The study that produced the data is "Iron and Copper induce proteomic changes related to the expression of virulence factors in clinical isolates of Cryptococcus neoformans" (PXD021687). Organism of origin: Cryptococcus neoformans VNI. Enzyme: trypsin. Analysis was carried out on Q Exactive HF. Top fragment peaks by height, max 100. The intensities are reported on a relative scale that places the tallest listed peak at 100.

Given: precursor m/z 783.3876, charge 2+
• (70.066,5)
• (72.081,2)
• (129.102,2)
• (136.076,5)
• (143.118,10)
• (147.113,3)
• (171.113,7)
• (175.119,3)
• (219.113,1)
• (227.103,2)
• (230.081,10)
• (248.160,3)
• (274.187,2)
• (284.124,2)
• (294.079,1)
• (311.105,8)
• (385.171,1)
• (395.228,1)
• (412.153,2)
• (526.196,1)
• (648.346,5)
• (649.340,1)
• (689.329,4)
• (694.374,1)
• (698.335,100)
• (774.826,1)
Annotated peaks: 70.066 (imm(P)) | 72.081 (imm(V)) | 129.102 (y1-H2O) | 143.118 (a2) | 147.113 (y1) | 171.113 (b2) | 227.103 (internal PE) | 248.160 (y2) | 284.124 (internal PEG) | 385.171 (internal PEGT) | 395.228 (y3) | 689.329 (y13-H2O++) | 694.374 (y6) | 698.335 (y13++)
Peptide call: AVPEGTESTPTTFTK (confidence 90%)
Modifications: none
Elemental formula: C68H108N16O26
Intensity explained: 78%
Bonds covered: 5 of 14
Source protein: NAD dependent epimerase/dehydratase (CNAG_02673, J9VN50)
Observed mass: 1564.761 Da